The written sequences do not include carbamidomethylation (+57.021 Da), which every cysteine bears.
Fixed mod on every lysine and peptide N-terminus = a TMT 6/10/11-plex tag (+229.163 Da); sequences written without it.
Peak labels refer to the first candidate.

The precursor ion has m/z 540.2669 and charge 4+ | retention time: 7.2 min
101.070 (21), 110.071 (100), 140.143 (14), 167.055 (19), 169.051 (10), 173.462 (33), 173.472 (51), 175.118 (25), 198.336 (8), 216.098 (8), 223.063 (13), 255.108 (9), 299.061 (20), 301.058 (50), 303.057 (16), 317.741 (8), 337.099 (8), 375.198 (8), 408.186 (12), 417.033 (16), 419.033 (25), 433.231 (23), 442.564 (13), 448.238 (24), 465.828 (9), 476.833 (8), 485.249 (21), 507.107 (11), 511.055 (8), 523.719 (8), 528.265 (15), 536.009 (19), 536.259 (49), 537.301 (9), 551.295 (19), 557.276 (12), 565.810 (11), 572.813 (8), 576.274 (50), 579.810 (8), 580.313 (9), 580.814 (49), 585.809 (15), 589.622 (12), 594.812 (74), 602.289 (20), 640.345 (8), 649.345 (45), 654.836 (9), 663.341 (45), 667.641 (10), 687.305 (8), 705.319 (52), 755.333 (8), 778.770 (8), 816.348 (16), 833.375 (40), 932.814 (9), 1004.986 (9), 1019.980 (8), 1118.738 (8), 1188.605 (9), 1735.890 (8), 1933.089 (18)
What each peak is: y1 +R (175.118) | y3 +AE (375.198) | y5 +SN (576.274) | y6 +E (705.319) | y7 +Q (833.375) | b9++ (551.295) | b10 +S (1188.605) | b10++ (594.812) | b11++ +H (663.341) | b11+++ (442.564) | b12+++ +Q (485.249) | b13+++ +E (528.265) | b14+++ +S (557.276) | y6-H2O (687.305) | y7-NH3 (816.348) | y7-H2O++ (408.186) | b10-H2O++ (585.809) | b11-NH3++ (654.836) | parent-NH3++++ (536.009) | immonium Q (101.070) | immonium H (110.071)
Interpretation: SAQRPGTSSSHQESNAER
Confidence: highly likely, 90%
Modifications: only the fixed ones
Calculated monoisotopic mass: 2157.0362 Da
Mass error: +1.1 ppm
Explained intensity: 45%
Bonds covered: 8 of 17
Species: Chaetomium thermophilum

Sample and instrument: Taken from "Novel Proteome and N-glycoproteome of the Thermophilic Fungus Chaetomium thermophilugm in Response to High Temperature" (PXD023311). The biological source of the sample is Thermochaetoides thermophila. Conditions of this sample: strain: CGMCC 3.17990; material: mycelium; medium: CCM medium; time: 3 days growth; temperature: 30, 50 and 55 °C mixed in one TMT set; fraction: 3. The digest was prepared with trypsin. Instrument used: Q Exactive Plus. Fragmentation used: HCD.